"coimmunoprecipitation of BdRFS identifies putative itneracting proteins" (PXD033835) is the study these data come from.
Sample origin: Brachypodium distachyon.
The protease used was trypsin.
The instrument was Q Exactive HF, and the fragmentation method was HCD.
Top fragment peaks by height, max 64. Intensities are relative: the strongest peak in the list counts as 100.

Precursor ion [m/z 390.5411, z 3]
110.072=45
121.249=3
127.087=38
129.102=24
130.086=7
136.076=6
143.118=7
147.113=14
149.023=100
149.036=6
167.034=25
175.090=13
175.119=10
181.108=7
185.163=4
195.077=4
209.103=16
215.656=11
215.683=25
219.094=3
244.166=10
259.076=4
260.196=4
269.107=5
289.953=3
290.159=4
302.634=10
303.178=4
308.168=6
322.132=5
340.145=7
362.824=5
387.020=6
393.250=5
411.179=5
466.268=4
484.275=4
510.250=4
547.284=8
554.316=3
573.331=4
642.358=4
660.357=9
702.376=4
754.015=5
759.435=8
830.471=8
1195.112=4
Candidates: {"AMHAVIDRQ[+0.9840]K": "confident, 98%"}
Mass error: -0.7 ppm
Bond coverage: 6 of 9
Matched peaks:
110.072 → H immonium
129.102 → y1-H2O
147.113 → y1
175.090 → a2
660.357 → y5
547.284 → y4
759.435 → y6
830.471 → y7
130.086 → y1-NH3
340.145 → b3
322.132 → b3-H2O
411.179 → b4
642.358 → y5-H2O
510.250 → b5
484.275 → y8 2+